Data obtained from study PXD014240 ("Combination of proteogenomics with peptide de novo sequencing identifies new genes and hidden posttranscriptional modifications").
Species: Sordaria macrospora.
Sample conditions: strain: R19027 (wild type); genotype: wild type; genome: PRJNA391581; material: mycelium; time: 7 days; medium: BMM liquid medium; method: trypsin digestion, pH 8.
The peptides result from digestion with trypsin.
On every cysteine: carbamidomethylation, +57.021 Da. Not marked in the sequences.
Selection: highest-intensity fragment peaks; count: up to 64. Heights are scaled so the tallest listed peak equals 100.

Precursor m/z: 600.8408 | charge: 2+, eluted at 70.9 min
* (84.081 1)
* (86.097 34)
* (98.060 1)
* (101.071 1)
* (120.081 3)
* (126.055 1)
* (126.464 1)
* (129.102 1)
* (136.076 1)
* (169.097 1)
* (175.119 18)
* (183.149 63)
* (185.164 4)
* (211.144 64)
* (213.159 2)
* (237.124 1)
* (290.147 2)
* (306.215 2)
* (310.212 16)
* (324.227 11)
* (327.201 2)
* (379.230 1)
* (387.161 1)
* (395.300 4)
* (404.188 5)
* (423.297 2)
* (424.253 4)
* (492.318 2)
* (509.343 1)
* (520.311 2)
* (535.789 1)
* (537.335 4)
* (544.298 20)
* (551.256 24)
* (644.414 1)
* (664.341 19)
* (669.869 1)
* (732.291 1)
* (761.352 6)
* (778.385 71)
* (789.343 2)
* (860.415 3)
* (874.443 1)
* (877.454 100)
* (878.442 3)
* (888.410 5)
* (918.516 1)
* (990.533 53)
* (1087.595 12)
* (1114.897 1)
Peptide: LPIVNLFNDR (confident)
PTMs: none | Molecular formula: C55H89N15O15 | Theoretical neutral mass: 1199.6663 Da | Share of listed intensity explained: 95% | Bonds covered: 9 of 9 | From protein: Nudix hydrolase domain-containing protein (SMACR_00549, A0A8S8ZXD2) | Residues: 141-150 | Species: Sordaria macrospora | Measured neutral mass: 1199.667 Da
Fragment matches:
* (84.081 1) "?"
* (86.097 34) "imm. L/I"
* (98.060 1) "?"
* (101.071 1) "?"
* (120.081 3) "imm. F"
* (126.055 1) "?"
* (126.464 1) "?"
* (129.102 1) "?"
* (136.076 1) "?"
* (169.097 1) "?"
* (175.119 18) "y1"
* (183.149 63) "a2"
* (185.164 4) "int(IV-CO)"
* (211.144 64) "b2"
* (213.159 2) "int(IV)"
* (237.124 1) "?"
* (290.147 2) "y2"
* (306.215 2) "b3-H2O"
* (310.212 16) "int(PIV)"
* (324.227 11) "b3"
* (327.201 2) "int(IVN)"
* (379.230 1) "?"
* (387.161 1) "y3-NH3"
* (395.300 4) "a4"
* (404.188 5) "y3"
* (423.297 2) "b4"
* (424.253 4) "int(PIVN)"
* (492.318 2) "?"
* (509.343 1) "a5"
* (520.311 2) "b5-NH3"
* (535.789 1) "y9-NH3 2+"
* (537.335 4) "b5"
* (544.298 20) "y9 2+"
* (551.256 24) "y4"
* (644.414 1) "?"
* (664.341 19) "y5"
* (669.869 1) "?"
* (732.291 1) "?"
* (761.352 6) "y6-NH3"
* (778.385 71) "y6"
* (789.343 2) "?"
* (860.415 3) "y7-NH3"
* (874.443 1) "?"
* (877.454 100) "y7"
* (878.442 3) "?"
* (888.410 5) "?"
* (918.516 1) "?"
* (990.533 53) "y8"
* (1087.595 12) "y9"
* (1114.897 1) "?"